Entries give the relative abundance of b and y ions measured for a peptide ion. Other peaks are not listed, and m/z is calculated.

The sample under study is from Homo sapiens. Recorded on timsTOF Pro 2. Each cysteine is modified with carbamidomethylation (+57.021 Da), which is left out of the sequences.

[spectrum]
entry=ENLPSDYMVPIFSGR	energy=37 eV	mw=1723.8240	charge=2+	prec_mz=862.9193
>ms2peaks
357.177 394 b(3)+
466.241 675 y(4)+
676.378 999 y(6)+
775.446 412 y(7)+
819.352 272 b(7)+
906.487 342 y(8)+
1049.461 605 b(9)+
1069.550 88 y(9)+

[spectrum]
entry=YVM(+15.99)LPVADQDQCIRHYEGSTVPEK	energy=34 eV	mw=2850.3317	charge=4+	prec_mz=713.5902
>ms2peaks
263.139 314 b(2)+
373.208 466 y(3)+
410.174 376 b(3)+
472.277 56 y(4)+
505.245 455 y(9)++
651.826 275 y(11)++
660.356 320 y(6)+
708.367 303 y(12)++
717.378 354 y(7)+
719.380 62 b(6)+
790.417 264 b(7)+
846.420 320 y(8)+
852.412 309 y(14)++
905.444 185 b(8)+
909.926 370 y(15)++
973.955 365 y(16)++
1009.484 152 y(9)+
1031.468 286 y(17)++
1066.987 354 y(18)++
1067.988 539 b(17)++
1116.521 449 y(19)++
1146.543 180 y(10)+
1148.529 241 b(10)+
1165.047 999 y(20)++
1288.599 123 b(22)++

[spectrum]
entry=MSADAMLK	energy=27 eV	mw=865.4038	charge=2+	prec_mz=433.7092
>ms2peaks
391.237 168 y(3)+
462.274 355 y(4)+
476.181 220 b(5)+
577.301 192 y(5)+
607.221 95 b(6)+
648.339 504 y(6)+
735.371 999 y(7)+

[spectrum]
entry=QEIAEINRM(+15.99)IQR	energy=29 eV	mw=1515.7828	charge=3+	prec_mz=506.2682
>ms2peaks
416.262 282 y(3)+
417.224 300 y(6)++
473.766 724 y(7)++
538.287 406 y(8)++
573.806 999 y(9)++
630.348 626 y(10)++
694.869 274 y(11)++

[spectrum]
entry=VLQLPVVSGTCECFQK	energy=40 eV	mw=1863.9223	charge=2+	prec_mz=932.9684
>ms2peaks
213.160 596 b(2)+
341.218 999 b(3)+
454.302 612 b(4)+
551.355 185 b(5)+
582.270 596 y(4)+
650.424 201 b(6)+
749.492 338 b(7)+
836.524 218 b(8)+
871.344 226 y(6)+
972.391 556 y(7)+
1029.413 105 y(8)+
1116.445 346 y(9)+
1154.624 81 b(11)+
1215.513 314 y(10)+
1411.634 419 y(12)+
1524.719 274 y(13)+
1590.766 105 b(14)+

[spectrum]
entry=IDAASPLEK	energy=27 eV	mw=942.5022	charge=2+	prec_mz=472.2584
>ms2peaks
229.118 135 b(2)+
276.155 116 y(2)+
300.155 90 b(3)+
371.193 51 b(4)+
389.239 154 y(3)+
458.225 83 b(5)+
486.292 365 y(4)+
555.277 83 b(6)+
573.324 660 y(5)+
644.361 498 y(6)+
668.361 59 b(7)+
715.398 999 y(7)+
830.425 315 y(8)+

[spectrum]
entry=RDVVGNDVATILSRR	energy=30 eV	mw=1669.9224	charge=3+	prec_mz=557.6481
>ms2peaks
272.135 420 b(2)+
371.204 318 b(3)+
378.685 713 b(7)++
408.756 458 y(7)++
418.252 516 y(3)+
458.290 999 y(8)++
470.272 554 b(4)+
514.262 458 b(10)++
527.294 178 b(5)+
531.336 407 y(4)+
641.337 401 b(6)+
644.420 630 y(5)+
650.870 471 y(12)++
700.404 509 y(13)++
745.468 293 y(6)+
748.913 496 b(14)++
756.363 471 b(7)+
757.918 344 y(14)++
816.505 191 y(7)+
855.432 414 b(8)+
1027.517 64 b(10)+
1140.601 64 b(11)+
1201.665 407 y(11)+

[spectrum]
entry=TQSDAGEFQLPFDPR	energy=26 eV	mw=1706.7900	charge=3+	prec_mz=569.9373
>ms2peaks
272.172 603 y(2)+
316.164 999 y(5)++
432.173 716 b(4)+
631.320 999 y(5)+
689.274 679 b(7)+
744.404 528 y(6)+
836.342 122 b(8)+
872.462 349 y(7)+
964.401 462 b(9)+
1019.531 594 y(8)+
1077.485 622 b(10)+

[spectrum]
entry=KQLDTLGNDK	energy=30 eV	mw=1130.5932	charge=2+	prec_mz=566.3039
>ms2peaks
262.140 466 y(2)+
370.245 366 b(3)+
376.183 440 y(3)+
433.204 340 y(4)+
485.272 473 b(4)+
546.288 360 y(5)+
586.320 80 b(5)+
647.336 333 y(6)+
699.404 213 b(6)+
756.425 73 b(7)+
762.363 879 y(7)+
875.447 999 y(8)+
985.495 386 b(9)+
1003.505 326 y(9)+